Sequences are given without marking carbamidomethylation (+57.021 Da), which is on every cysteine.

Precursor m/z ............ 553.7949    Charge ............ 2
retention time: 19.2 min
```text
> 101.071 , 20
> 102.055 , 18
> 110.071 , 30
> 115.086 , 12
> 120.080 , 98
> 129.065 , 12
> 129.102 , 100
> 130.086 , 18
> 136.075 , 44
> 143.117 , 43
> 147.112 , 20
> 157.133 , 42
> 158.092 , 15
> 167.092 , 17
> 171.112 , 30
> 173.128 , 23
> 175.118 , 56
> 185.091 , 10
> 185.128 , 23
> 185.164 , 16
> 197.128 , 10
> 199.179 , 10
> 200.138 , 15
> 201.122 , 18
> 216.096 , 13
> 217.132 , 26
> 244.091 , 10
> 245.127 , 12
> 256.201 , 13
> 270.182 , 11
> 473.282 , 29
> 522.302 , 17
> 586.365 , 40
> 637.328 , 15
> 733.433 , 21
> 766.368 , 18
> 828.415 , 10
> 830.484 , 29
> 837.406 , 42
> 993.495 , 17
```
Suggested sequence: LGVAEDFLSR
Chance of being right: 99%
Mods: none | Precursor error: -1.4 ppm | Cleavages seen: 7 of 9 | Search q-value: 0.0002 | Measured neutral mass: 1105.575 Da | Order not fixed by the main ion series: F7-S9
Matched peaks: 120.08 -> imm. F | 175.12 -> y_1 | 143.12 -> a_2 | 837.41 -> y_7 | 171.11 -> b_2 | 766.37 -> y_6 | 102.06 -> imm. E | 522.30 -> y_4 | 993.50 -> y_9 | 158.09 -> y_1-NH3 | 637.33 -> y_5 | 245.13 -> y_2-NH3 | 270.18 -> b_3

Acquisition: The sample was digested using trypsin. Acquired on Q Exactive HF with HCD.